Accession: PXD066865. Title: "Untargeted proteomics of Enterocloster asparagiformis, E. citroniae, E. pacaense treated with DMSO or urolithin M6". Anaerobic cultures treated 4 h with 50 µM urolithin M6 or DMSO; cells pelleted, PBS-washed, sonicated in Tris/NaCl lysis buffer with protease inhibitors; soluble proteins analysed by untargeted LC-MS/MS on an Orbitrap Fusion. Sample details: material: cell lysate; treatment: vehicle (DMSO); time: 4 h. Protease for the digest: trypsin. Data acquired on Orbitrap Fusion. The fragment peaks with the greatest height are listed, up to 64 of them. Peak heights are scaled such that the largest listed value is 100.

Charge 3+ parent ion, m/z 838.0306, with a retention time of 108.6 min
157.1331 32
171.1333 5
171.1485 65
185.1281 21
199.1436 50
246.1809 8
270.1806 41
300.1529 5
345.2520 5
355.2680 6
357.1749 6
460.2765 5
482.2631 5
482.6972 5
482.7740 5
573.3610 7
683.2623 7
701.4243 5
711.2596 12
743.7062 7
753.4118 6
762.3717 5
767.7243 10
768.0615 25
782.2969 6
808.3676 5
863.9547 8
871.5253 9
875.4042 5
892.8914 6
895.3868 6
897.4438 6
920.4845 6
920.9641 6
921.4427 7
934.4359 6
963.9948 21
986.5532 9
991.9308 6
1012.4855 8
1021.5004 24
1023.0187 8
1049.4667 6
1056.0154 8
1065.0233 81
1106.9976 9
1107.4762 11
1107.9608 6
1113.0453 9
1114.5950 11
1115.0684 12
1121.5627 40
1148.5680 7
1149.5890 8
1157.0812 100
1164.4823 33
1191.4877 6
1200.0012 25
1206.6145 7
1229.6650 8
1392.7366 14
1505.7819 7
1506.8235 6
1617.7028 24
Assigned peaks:
246.1809: y2 +VK
897.4438: y7
1012.4855: y8 +D
1617.7028: y13
934.4359: y15^2 +LH
991.9308: y16^2 +D
1049.4667: y17^2 +D
1164.4823: y19^2 +DD
1200.0012: y20^2 +A
185.1281: b2 +LA
300.1529: b3 +D
895.3868: b8
1191.4877: y20-17^2
157.1331: a2
Rank 1: LADDDDLHPYDTEDNFDQFVK
Certainty: very high
PTMs: none
Formula: C110H154N26O42
Theoretical neutral mass: 2511.0714 Da
Mass error: -0.6 ppm
Share of listed intensity explained: 20%
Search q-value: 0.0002
Protein match: Cell wall-binding repeat protein (CLOSTASPAR_06705, C0DBP8)
Protein positions: 316-336
Stretches of unproven order: L7-H8, P9-E13, N15-F19, V20-K21
Likely co-fragmented peptide: VVALSDSNGYIYDKDGIQLDVVK (3+), giving b2 199.1436, b3 270.1806, y3 345.2520, y4 460.2765, y5 573.3610, y8 871.5253, y9 986.5532, y11 1229.6650, y12 1392.7366